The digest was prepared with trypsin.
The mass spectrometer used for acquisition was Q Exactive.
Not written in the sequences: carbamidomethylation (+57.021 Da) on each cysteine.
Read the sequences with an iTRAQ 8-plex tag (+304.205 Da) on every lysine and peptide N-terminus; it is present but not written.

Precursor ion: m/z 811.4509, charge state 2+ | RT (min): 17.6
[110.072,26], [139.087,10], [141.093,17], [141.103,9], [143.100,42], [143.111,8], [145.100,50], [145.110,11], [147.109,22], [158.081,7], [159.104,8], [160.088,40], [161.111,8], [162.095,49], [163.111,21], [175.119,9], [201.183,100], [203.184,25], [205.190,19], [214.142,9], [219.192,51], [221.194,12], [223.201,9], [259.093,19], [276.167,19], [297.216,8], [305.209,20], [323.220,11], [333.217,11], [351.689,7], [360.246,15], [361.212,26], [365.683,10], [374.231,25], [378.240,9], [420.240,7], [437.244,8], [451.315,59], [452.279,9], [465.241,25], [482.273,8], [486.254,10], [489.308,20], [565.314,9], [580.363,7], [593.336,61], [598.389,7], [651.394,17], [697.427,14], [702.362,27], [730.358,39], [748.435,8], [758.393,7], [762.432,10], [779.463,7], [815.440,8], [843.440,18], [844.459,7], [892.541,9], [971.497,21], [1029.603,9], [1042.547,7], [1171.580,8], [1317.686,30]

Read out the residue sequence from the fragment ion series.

With a charge of 2+, the precursor at m/z 811.4509 amounts to 1620.887 Da as a neutral molecule.

y series read C-terminus first; origin at water plus a proton (19.018):
y1 451.315: +432.297 = K(+304.21)
y2 580.363: +129.048 = E
y3 651.394: +71.031 = A
y4 779.463: +128.069 = Q
y5 892.541: +113.078 = L/I
y6 1029.603: +137.062 = H
From the final y ion to the full peptide (MH+): 592.29 = a mass that would fit C(+57.02) + Q, after taking off the terminal +304.21

Starting from a proton (1.007), the b series reads from the N-terminus:
b1 465.241: +464.234 = C(+57.02) with the terminal +304.21
b3 730.358: +265.117 = a mass that would fit H + Q
b4 843.440: +113.082 = L/I
b5 971.497: +128.057 = Q
b6 1042.547: +71.050 = A
b7 1171.580: +129.033 = E
Taking water and the last b ion from MH+ leaves 432.30 = K(+304.21)

Joining the ladders at b 465.241 and y 1029.603: 128.06 = Q

Peptide: CQHLQAEK | calculated mass: 1620.887 Da. These steps cannot tell L from I.

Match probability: 0.99
What each peak is: 451.315 y1 | 730.358 b3 | 702.362 a3 | 110.072 imm(H) | 465.241 b1 | 971.497 b5 | 305.209 whole tag | 843.440 b4 | 651.394 y3 | 486.254 b5^2 | 762.432 y4-NH3 | 892.541 y5 | 1029.603 y6 | 565.314 a2 | 1171.580 b7 | 437.244 a1 | 580.363 y2 | 1042.547 b6 | 779.463 y4